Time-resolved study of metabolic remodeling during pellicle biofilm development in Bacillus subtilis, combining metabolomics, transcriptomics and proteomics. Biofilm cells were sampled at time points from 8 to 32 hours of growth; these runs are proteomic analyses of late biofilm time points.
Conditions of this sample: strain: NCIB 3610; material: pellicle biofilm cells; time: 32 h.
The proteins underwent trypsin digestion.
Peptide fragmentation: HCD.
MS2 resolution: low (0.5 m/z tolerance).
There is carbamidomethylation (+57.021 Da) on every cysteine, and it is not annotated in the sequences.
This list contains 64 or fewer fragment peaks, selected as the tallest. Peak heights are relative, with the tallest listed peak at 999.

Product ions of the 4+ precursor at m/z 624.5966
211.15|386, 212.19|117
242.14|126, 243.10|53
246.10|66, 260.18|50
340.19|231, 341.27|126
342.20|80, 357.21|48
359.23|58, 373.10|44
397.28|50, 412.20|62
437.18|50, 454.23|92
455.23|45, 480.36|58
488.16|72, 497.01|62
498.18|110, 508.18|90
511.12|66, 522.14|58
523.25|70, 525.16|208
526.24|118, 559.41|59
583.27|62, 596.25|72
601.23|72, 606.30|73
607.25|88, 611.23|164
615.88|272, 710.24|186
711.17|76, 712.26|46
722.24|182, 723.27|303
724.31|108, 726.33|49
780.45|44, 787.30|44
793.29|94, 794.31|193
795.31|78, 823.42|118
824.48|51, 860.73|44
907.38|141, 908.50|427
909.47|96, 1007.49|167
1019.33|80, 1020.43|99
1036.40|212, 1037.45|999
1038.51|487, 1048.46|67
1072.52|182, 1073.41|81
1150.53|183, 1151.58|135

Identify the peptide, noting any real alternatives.
1. ERPDLVLLDMKIPGMDGIEILK 0.99

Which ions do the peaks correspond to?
[(260.18, "y2"), (373.10, "y3"), (787.30, "y7"), (1072.52, "y10"), (723.27, "y13 2+"), (498.18, "b4"), (611.23, "b5"), (710.24, "b6"), (823.42, "b7"), (412.20, "b7 2+"), (242.14, "y2-H2O"), (908.50, "a8"), (711.17, "b6 M+1"), (824.48, "b7 M+1"), (1073.41, "y10 M+1")]

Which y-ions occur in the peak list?
y2, y3, y7, y10 and y13.

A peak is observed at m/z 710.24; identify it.
That's b6 at m/z 710.24, in other words the first 6 residues (ERPDLV), charge 1+.